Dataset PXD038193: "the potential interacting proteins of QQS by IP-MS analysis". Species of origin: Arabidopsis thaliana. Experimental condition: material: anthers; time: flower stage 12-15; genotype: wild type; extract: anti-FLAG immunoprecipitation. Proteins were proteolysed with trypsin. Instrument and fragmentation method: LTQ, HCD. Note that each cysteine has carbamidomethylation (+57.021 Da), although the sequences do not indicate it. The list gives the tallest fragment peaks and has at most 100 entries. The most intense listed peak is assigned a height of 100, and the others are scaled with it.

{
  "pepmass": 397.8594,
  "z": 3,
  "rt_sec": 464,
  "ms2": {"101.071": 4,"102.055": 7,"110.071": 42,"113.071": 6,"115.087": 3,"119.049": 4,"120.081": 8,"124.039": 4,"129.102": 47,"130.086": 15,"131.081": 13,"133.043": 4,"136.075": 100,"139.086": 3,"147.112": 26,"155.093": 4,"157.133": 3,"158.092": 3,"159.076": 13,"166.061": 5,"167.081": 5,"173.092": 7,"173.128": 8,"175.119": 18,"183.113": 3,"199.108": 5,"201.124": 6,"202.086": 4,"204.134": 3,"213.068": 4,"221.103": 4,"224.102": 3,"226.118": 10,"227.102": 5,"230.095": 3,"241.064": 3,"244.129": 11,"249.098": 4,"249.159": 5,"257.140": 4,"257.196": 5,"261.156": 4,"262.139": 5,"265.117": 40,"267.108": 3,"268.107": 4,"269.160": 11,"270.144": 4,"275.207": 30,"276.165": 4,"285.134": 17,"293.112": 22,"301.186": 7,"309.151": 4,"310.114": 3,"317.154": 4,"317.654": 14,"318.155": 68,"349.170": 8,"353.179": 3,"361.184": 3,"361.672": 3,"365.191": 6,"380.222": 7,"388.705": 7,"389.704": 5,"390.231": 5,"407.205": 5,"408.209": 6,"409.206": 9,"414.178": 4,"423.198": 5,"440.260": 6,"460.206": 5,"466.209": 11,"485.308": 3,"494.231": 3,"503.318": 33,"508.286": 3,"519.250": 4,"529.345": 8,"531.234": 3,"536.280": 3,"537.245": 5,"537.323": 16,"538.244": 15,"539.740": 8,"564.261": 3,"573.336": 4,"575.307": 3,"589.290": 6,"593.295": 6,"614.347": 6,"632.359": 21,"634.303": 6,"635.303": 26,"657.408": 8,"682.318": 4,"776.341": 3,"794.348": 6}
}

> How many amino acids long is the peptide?
Peptide length = 10 residues.

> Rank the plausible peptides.
IFHETSQSDK
Est. probability: 0.99
Close rivals: none

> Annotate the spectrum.
  101.07 immonium Q
  102.06 immonium E
  110.07 immonium H
  120.08 immonium F
  129.10 y1-H2O
  130.09 y1-NH3
  147.11 y1
  244.13 y2-H2O
  261.16 b2
  262.14 y2
  349.17 y3
  460.21 y4-NH3
  466.21 y8++
  531.23 y9-NH3++
  539.74 y9++
  564.26 y5
  776.34 y7-H2O
  794.35 y7

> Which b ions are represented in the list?
b2.

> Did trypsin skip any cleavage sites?
It has none.

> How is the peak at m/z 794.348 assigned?
That peak, m/z 794.348, is y7: the last 7 residues (ETSQSDK), charge 1+.